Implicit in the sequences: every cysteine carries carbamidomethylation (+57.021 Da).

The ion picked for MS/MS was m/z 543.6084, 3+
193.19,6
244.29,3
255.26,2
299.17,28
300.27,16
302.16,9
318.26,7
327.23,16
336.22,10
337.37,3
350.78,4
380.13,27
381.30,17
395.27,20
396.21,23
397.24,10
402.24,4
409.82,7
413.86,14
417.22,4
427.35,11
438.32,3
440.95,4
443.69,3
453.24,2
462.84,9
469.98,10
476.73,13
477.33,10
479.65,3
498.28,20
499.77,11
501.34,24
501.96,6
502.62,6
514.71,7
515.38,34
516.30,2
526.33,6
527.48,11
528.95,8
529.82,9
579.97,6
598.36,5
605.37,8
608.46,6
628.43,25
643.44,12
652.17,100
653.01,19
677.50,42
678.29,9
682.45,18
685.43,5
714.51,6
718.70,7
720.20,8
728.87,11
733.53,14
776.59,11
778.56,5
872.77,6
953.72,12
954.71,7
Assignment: YYPGFPQVYEPLR
Probability correct: 0.99
Termini: one end was not made by the enzyme; Order taken from the database: P3-F5, P6-Q7, Y9-R13
Peak assignments: 299.17: a2, 327.23: b2, 396.21: a3, 427.35: b7 2+, 476.73: b8 2+, 501.34: y8 2+, 628.43: b5, 652.17: y11 2+, 677.50: y5, 733.53: y12 2+, 776.59: y6

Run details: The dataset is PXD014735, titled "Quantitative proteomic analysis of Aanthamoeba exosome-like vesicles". The sample derives from Acanthamoeba castellanii. EVs isolated from cell-free PYG culture medium by centrifugation and exosome isolation reagent; 10 µg protein reduced, alkylated, trypsin digested in solution, desalted; nanoLC-LTQ-Orbitrap, CID, label-free. Sample details: strain: ATCC 30010; material: extracellular vesicles from culture supernatant; medium: PYG medium (proteose peptone yeast extract glucose); extract: exosome-like vesicle protein, trypsin digest, desalted. For digestion, trypsin was used. Acquisition details: instrument LTQ Orbitrap, fragmentation CID. Fragment tolerance: 0.5 m/z.